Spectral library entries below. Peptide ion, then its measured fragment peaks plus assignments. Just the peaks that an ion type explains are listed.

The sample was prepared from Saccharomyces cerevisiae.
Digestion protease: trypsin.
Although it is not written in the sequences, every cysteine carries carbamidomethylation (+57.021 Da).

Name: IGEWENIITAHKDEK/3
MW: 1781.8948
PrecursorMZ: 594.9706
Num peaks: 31
147.112 27 y1
159.091 59 immonium W
171.112 40 b2
215.139 14 internal-IT
244.092 12 internal-EN
258.145 33 y2-H2O
266.162 12 internal-HK
276.155 22 y2
288.134 13 internal-EW-CO
298.118 12 internal-EW-H2O
300.155 19 b3
316.129 27 internal-EW
373.152 12 internal-GEW
391.180 23 y3
430.171 16 internal-WEN
501.268 10 y4-H2O
519.277 21 y4
649.336 11 y11++
649.841 13 y11++ isotope
656.334 36 y5
727.375 27 y6
729.318 15 b6
742.378 16 y12++
742.880 18 y12++ isotope
810.409 13 y7-H2O
828.422 83 y7
835.413 36 y14++
941.506 100 y8
1054.591 24 y9
1168.635 34 y10
1297.679 19 y11
How sure: firm, 99%